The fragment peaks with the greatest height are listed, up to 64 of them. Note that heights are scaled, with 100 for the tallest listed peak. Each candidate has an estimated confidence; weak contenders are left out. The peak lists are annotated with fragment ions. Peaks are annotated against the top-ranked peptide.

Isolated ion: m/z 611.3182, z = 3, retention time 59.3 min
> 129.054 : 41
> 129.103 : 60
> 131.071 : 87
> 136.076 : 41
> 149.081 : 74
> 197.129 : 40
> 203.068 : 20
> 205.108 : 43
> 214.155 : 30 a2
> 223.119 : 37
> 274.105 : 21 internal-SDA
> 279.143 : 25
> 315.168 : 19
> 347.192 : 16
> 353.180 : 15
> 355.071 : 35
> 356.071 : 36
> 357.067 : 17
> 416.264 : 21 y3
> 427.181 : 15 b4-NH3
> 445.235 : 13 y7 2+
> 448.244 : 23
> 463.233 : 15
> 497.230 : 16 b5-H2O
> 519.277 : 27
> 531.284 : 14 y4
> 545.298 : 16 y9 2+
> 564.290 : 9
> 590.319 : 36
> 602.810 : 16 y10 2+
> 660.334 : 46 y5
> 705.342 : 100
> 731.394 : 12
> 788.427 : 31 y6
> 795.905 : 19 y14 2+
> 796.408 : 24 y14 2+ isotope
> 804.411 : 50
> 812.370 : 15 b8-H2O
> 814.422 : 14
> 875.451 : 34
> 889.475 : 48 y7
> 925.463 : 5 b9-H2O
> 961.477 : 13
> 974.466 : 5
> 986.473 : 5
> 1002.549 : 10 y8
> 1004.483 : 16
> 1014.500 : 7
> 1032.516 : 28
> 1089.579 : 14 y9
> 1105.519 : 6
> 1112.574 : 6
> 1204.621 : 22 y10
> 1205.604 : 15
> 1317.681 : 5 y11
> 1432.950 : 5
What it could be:
* QLSDAIDSITKEDIQR - 0.99
Modifications: none; Precursor mass error: +0.2 ppm; Intensity explained: 28%; Backbone bonds with an ion: 10 of 15; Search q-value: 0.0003; Source protein: Mitochondrial-processing peptidase subunit alpha, putative (PF3D7_0523100, Q8I3N3); Observed mass: 1830.933 Da; Residues whose order the peaks leave open: Q1-L2, S3-A5, I14-R16

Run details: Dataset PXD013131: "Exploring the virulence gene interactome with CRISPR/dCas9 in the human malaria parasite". Material from Plasmodium falciparum 3D7 was analysed. The sample was digested using trypsin. MS2 spectra: HCD, acquired on Q Exactive HF-X.